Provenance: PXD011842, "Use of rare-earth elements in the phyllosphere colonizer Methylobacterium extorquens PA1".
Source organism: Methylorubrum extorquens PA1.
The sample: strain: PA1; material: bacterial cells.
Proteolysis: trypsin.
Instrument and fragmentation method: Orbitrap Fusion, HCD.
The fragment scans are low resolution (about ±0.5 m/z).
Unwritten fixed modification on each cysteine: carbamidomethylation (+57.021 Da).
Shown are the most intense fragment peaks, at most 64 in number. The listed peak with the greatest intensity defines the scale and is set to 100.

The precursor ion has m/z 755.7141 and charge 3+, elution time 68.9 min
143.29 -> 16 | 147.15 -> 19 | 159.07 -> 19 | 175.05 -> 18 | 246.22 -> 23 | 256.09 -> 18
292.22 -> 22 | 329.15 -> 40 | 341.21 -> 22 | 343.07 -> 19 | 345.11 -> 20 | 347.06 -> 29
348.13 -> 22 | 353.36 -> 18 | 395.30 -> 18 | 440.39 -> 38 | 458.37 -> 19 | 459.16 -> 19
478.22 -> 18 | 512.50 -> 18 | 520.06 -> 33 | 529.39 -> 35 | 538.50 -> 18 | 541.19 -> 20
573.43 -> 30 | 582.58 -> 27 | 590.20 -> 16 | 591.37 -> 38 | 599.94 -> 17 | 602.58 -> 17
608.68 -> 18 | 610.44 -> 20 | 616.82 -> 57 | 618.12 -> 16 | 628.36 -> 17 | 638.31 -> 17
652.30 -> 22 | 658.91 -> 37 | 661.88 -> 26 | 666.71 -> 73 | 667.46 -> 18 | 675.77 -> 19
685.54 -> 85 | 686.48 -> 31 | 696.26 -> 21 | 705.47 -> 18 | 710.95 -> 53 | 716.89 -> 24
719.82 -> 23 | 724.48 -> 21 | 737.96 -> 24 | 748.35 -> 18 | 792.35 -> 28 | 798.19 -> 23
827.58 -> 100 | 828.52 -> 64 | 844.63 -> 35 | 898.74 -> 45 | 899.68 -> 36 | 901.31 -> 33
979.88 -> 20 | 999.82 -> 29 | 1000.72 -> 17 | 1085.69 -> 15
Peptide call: VSCMLDSNGSNTTAAAGVALVVK, very strong, 99%
Molecular formula: C93H161N27O34S2 | Error: +2.8 ppm | Intensity explained: 40% | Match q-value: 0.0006 | Precursor neutral mass: 2264.120 Da
Marked peaks:
143.29 -> 16 unassigned | 147.15 -> 19 y1+ | 159.07 -> 19 unassigned | 175.05 -> 18 unassigned | 246.22 -> 23 y2+ | 256.09 -> 18 unassigned
292.22 -> 22 unassigned | 329.15 -> 40 b3-H2O+ | 341.21 -> 22 unassigned | 343.07 -> 19 unassigned | 345.11 -> 20 unassigned | 347.06 -> 29 b3+
348.13 -> 22 unassigned | 353.36 -> 18 unassigned | 395.30 -> 18 unassigned | 440.39 -> 38 y4-H2O+ | 458.37 -> 19 y4+ | 459.16 -> 19 unassigned
478.22 -> 18 b4+ | 512.50 -> 18 unassigned | 520.06 -> 33 unassigned | 529.39 -> 35 y5+ | 538.50 -> 18 unassigned | 541.19 -> 20 unassigned
573.43 -> 30 unassigned | 582.58 -> 27 unassigned | 590.20 -> 16 unassigned | 591.37 -> 38 b5+ | 599.94 -> 17 unassigned | 602.58 -> 17 unassigned
608.68 -> 18 unassigned | 610.44 -> 20 unassigned | 616.82 -> 57 unassigned | 618.12 -> 16 unassigned | 628.36 -> 17 y6+ | 638.31 -> 17 unassigned
652.30 -> 22 unassigned | 658.91 -> 37 unassigned | 661.88 -> 26 unassigned | 666.71 -> 73 unassigned | 667.46 -> 18 unassigned | 675.77 -> 19 unassigned
685.54 -> 85 y7+ | 686.48 -> 31 y7+ isotope | 696.26 -> 21 unassigned | 705.47 -> 18 unassigned | 710.95 -> 53 b14-H2O++ | 716.89 -> 24 unassigned
719.82 -> 23 b14++ | 724.48 -> 21 unassigned | 737.96 -> 24 unassigned | 748.35 -> 18 unassigned | 792.35 -> 28 unassigned | 798.19 -> 23 unassigned
827.58 -> 100 y9+ | 828.52 -> 64 y9+ isotope | 844.63 -> 35 unassigned | 898.74 -> 45 y10+ | 899.68 -> 36 unassigned | 901.31 -> 33 unassigned
979.88 -> 20 unassigned | 999.82 -> 29 y11+ | 1000.72 -> 17 y11+ isotope | 1085.69 -> 15 unassigned